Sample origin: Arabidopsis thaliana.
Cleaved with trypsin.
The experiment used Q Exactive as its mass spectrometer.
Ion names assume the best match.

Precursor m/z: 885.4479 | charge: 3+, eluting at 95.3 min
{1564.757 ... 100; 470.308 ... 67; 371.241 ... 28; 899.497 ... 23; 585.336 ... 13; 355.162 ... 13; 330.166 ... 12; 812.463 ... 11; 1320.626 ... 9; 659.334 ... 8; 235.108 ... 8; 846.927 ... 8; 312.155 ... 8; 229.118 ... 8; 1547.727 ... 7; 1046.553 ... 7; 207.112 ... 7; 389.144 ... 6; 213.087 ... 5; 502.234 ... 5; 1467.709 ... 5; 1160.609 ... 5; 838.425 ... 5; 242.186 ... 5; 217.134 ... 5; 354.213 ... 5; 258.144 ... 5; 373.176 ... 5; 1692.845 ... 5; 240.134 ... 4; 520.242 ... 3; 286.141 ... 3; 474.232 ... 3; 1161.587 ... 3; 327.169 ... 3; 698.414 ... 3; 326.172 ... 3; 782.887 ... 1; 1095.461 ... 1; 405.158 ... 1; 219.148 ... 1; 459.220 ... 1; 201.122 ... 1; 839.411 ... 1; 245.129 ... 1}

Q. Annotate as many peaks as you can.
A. y3 371.241, y4 470.308, y5 585.336, y6 698.414, y7 812.463, y8 899.497, y9 1046.553, y10 1160.609, y11 1320.626, y12 1467.709, y13 1564.757, y13 2+ 782.887, y14 1692.845, y14 2+ 846.927, b3 286.141, b4 373.176, b5 520.242, y3-NH3 354.213, y13-NH3 1547.727, y14-NH3 2+ 838.425, b4-H2O 355.162, b5-H2O 502.234, b12-NH3 2+ 659.334, a3 258.144, int. LS 201.122, int. SF-CO 207.112, int. PF-CO 217.134, int. VE 229.118, int. SF 235.108, int. LK 242.186, int. PF 245.129, int. DVP 312.155, int. VET 330.166, int. PFC(cam) 405.158

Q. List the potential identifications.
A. N(deam)GLSFVETLKPFC(cam)NFSNIDVPVR, very likely, 95%